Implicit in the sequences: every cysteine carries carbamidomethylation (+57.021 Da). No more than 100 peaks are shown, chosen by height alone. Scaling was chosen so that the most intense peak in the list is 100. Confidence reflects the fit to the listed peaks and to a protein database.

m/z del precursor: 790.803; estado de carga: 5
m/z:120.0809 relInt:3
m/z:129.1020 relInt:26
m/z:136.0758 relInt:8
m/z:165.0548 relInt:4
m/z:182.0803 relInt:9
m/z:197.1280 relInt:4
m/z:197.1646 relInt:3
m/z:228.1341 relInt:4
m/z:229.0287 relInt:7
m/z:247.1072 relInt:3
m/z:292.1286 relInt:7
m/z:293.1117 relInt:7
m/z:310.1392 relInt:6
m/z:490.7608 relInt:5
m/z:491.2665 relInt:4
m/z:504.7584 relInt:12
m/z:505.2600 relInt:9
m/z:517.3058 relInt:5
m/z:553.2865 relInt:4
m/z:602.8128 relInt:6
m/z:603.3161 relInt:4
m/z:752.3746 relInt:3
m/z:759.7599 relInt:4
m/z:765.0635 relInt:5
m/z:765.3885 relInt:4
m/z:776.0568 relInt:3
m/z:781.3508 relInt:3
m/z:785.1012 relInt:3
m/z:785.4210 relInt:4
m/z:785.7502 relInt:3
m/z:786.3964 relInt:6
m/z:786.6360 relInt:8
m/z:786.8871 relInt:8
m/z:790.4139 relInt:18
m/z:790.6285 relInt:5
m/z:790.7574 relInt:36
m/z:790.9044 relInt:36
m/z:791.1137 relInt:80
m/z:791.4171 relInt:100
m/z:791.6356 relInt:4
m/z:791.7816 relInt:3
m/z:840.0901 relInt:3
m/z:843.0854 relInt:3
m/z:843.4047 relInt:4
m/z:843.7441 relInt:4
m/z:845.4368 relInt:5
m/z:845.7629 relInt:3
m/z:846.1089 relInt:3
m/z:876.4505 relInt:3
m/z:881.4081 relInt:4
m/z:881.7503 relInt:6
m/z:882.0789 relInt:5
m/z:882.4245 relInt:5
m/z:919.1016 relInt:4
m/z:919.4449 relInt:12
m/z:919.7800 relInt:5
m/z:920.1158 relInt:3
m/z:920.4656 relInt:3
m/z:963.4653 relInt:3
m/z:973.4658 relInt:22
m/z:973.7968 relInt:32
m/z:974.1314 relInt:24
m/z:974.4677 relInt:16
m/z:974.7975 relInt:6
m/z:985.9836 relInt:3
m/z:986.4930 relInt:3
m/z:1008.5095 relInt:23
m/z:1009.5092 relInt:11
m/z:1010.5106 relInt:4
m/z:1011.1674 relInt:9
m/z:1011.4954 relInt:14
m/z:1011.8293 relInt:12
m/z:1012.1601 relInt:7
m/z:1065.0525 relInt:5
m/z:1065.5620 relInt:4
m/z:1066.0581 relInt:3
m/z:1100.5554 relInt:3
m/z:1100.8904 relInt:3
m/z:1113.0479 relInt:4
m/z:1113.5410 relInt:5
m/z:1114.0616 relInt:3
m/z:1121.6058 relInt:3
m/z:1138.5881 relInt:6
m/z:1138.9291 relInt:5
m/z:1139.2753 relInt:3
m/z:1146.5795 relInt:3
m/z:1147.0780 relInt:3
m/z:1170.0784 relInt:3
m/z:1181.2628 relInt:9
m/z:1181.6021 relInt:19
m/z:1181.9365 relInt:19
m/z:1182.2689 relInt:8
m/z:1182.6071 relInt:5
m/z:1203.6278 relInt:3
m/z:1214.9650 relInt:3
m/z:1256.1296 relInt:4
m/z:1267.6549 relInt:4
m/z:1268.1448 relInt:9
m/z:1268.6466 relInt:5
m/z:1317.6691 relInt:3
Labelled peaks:
182.08,y1
310.14,y2
1008.51,b9
504.76,b9^2
553.29,b10^2
602.81,b11^2
985.98,b17^2
1170.08,b21^2
1100.56,b29^3
1181.26,b31^3
292.13,y2-H2O
293.11,y2-NH3
136.08,imm Y
505.26,b9^2 M+1
603.32,b11^2 M+1
986.49,b17^2 M+1
1009.51,b9 M+1
1010.51,b9 M+2
1100.89,b29^3 M+1
1181.60,b31^3 M+1
1181.94,b31^3 M+2
1182.27,b31^3 M+3
Peptide call: KVHKEDDGVPVICQVEHPAVTGNLQTQRYLEVQY
Match confidence: high
PTMs: only the fixed ones
Monoisotopic mass: 3948.9792 Da
Bond coverage: 9 of 33
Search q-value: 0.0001
Species: Homo sapiens
Order not shown by the fragments: K1-V9, I12-H17, P18-T21, G22-Y29, L30-E31

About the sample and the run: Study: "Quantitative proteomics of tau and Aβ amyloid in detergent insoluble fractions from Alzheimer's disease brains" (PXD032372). Material from Homo sapiens was analysed. Digestion protease: Lys-N. Instrument = Orbitrap Eclipse; fragmentation = HCD.